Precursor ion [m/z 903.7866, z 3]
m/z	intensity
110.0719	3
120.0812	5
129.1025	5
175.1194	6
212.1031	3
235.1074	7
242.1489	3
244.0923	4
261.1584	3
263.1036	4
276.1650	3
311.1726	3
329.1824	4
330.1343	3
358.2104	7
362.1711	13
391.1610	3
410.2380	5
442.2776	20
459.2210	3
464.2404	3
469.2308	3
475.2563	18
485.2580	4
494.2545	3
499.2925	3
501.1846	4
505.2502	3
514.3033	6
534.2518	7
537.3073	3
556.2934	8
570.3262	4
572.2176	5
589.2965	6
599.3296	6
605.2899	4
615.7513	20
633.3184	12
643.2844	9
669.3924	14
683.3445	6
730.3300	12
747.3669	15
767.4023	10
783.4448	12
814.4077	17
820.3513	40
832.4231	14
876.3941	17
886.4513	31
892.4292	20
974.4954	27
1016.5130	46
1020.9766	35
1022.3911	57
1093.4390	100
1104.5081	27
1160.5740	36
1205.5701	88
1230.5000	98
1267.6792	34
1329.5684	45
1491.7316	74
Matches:
1. LIEEALKEAAAGAIVHASDNGDEETR, probability 99%
Modifications: none | Elemental formula: C113H185N33O44 | Calculated mass: 2708.3253 Da | Mass error: +4.7 ppm | Intensity explained: 48% | Bonds covered: 14 of 25 | From protein: FUSE-binding protein 2 / KH-type splicing regulatory protein (BN1205_037620, B6KT44) | Residues: 811-836 | Neutral mass: 2708.338 Da
Annotated peaks: y1 (175.1194); y2 (276.1650); y4 (534.2518); y7 (820.3513); y9 (1022.3911); y10 (1093.4390); y11 (1230.5000); y11^2 (615.7513); y12 (1329.5684); y18^2 (892.4292); y20^2 (1020.9766); b4 (485.2580); b5 (556.2934); b6 (669.3924); b11^2 (570.3262); b13 (1267.6792); y22-NH3^2 (1104.5081); internal GAI (242.1489); internal KEA-H2O (311.1726); internal KEA (329.1824); H immonium (110.0719)

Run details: The study covers Homo sapiens and Toxoplasma gondii RH. Experimental condition: strain: RH AP2XII-1 mAID / AP2XI-2 mAID; material: infected human foreskin fibroblast cells; genotype: AP2XII-1 and AP2XI-2 conditional double knockdown (auxin-inducible degron); treatment: indole-3-acetic acid (AP2 depletion); time: 48 h; medium: DMEM with 10% fetal bovine serum. The proteins underwent trypsin digestion. Mass spectrometer used: Q Exactive HF.